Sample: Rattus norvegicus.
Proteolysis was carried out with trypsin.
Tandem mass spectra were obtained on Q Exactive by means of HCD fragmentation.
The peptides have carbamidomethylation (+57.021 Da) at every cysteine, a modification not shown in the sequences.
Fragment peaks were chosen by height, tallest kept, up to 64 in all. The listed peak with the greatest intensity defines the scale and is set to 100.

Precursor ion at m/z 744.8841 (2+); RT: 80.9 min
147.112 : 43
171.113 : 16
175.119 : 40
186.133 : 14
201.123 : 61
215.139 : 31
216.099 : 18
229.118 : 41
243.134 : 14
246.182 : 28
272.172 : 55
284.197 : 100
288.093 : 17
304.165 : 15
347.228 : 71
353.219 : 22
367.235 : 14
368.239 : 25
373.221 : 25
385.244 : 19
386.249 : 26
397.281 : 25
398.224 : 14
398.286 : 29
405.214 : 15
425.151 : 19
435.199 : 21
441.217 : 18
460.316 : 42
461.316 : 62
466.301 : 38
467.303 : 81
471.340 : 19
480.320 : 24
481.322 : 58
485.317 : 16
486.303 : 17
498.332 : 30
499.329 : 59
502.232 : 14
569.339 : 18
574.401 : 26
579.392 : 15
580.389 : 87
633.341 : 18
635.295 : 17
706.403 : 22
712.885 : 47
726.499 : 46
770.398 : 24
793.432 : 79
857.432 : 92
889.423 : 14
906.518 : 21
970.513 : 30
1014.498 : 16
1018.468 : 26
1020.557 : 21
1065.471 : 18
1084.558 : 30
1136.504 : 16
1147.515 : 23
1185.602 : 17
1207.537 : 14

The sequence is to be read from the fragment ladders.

The precursor at m/z 744.8841, charge 2+, has a neutral mass of 1487.754 Da.

The y series goes from the C-terminus, and its starting value is water plus a proton (19.018):
y1 175.119: +156.101 = R
y2 272.172: +97.053 = P
y3 373.221: +101.049 = T
y4 486.303: +113.082 = L/I
y5 633.341: +147.038 = M(+15.99)
y6 770.398: +137.057 = H
y7 857.432: +87.034 = S
y8 970.513: +113.081 = L/I
y9 1084.558: +114.045 = N
y10 1185.602: +101.044 = T
Step from the last y ion to MH+: 303.16 = a mass that would fit F + R

b series read N-terminus first; origin at a proton (1.007):
b? 304.165: +303.158 = a mass that would fit F + R
b? 405.214: +101.049 = T

Reading, N- to C-terminus: [303.158]TNLSHM[Oxidation]LTPR (unresolved stretches are given as masses). L = Leu or Ile.

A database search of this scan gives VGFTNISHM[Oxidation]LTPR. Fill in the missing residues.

VGF accounts for the 303.158 gap (calc. 303.158).
Peptide mass: 1487.755 Da (calculated).

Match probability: 99%
Ion assignments: 175.119: y1; 272.172: y2; 304.165: b3; 373.221: y3; 405.214: b4; 486.303: y4; 502.232: b9(2+); 569.339: y5-64; 633.341: y5; 706.403: y6-64; 712.885: prec-64(2+); 770.398: y6; 793.432: y7-64; 857.432: y7; 906.518: y8-64; 970.513: y8; 1020.557: y9-64; 1084.558: y9; 1185.602: y10
Probable second peptide in the scan: GILAADESVGTMGNR (2+), giving 171.113: b2; 284.197: b3; 635.295: y6; 1065.471: y10; 1136.504: y11; 1207.537: y12